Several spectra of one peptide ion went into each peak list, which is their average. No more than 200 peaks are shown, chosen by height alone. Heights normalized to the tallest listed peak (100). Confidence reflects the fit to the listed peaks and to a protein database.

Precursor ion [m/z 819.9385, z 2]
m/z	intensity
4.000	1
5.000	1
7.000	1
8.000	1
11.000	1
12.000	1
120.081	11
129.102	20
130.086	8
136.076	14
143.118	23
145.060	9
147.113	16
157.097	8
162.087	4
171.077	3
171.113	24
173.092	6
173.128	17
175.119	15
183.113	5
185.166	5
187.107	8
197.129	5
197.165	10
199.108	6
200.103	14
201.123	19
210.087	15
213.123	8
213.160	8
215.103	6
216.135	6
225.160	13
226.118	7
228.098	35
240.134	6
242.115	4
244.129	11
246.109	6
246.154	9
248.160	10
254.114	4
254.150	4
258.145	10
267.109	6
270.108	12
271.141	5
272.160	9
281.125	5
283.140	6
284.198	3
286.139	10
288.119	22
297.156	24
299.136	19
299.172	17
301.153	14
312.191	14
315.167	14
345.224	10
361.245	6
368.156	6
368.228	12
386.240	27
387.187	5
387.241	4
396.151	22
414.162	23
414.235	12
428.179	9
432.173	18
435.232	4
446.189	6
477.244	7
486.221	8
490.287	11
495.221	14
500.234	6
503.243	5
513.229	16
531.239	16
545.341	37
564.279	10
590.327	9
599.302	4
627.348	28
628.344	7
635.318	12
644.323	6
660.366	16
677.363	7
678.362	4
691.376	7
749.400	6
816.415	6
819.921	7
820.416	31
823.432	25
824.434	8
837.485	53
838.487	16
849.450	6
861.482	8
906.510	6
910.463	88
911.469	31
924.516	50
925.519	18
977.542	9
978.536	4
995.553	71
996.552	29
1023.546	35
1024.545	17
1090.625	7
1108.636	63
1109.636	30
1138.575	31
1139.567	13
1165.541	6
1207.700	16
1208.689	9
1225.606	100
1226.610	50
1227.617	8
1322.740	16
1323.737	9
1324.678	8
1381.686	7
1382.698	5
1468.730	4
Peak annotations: 129.102 y(1)-H2O | 130.086 y(1)-NH3 | 145.060 b(2) | 147.113 y(1) | 228.098 b(3)-H2O | 246.109 b(3) | 248.160 y(2) | 254.150 internal-LAS-H2O | 270.108 internal-TAD-H2O | 272.160 internal-LAS | 284.198 internal-VLA | 286.139 internal-ADV | 288.119 internal-TAD | 299.136 b(4)-H2O | 361.245 y(3) | 387.187 internal-TADV | 414.162 b(5)-H2O | 432.173 b(5) | 435.232 internal-SPLH | 477.244 internal-PLHE | 490.287 y(4) | 503.243 a(6) | 513.229 b(6)-H2O | 531.239 b(6) | 590.327 internal-PLHEL | 627.348 y(5) | 628.344 y(5) isotope | 644.323 b(7) | 691.376 internal-PLHELT | 837.485 y(7) | 838.487 y(7) isotope | 906.510 y(8)-H2O | 924.516 y(8) | 925.519 y(8) isotope | 977.542 y(9)-H2O | 978.536 y(9)-H2O isotope | 995.553 y(9) | 996.552 y(9) isotope | 1090.625 y(10)-H2O | 1108.636 y(10) | 1109.636 y(10) isotope | 1207.700 y(11) | 1208.689 y(11) isotope | 1322.740 y(12) | 1323.737 y(12) isotope
Top hit: GSTADVLASPLHELTK
ID confidence: 99%
Formula: C71H119N19O25 | Theoretical neutral mass: 1637.8625 Da | Intensity explained: 40% | Backbone bonds with an ion: 13 of 15 | Order not fixed by the main ion series: G1-S2, P10-L11

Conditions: Sample species: Escherichia coli. Fragmentation technique: HCD.